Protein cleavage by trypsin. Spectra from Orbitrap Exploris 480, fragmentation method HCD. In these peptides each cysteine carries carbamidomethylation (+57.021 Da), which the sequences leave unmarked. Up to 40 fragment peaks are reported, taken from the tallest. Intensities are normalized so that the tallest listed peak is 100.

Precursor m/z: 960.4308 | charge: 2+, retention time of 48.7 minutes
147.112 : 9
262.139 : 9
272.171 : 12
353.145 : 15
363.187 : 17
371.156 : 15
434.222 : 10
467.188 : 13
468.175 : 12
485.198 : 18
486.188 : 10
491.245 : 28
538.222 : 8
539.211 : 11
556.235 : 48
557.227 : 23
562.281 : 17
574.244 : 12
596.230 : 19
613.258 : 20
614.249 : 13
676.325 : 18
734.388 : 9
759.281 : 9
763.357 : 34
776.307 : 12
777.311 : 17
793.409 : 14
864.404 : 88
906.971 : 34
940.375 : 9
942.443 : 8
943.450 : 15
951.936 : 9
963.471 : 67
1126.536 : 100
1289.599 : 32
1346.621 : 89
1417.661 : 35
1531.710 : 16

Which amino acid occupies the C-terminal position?
K = lysine.

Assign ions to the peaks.
147.112  y1
262.139  y2
363.187  y3
371.156  b4-H2O
434.222  y4
485.198  b5-H2O
491.245  y5
556.235  b6-H2O
562.281  y6
574.244  b6
613.258  b7-H2O
676.325  y7
763.357  y8
864.404  y9
940.375  b9-NH3
963.471  y10
1126.536  y11
1289.599  y12
1346.621  y13
1417.661  y14
1531.710  y15

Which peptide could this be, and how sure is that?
{"ETGTNAGYYVTSNAGATDK": "99%"}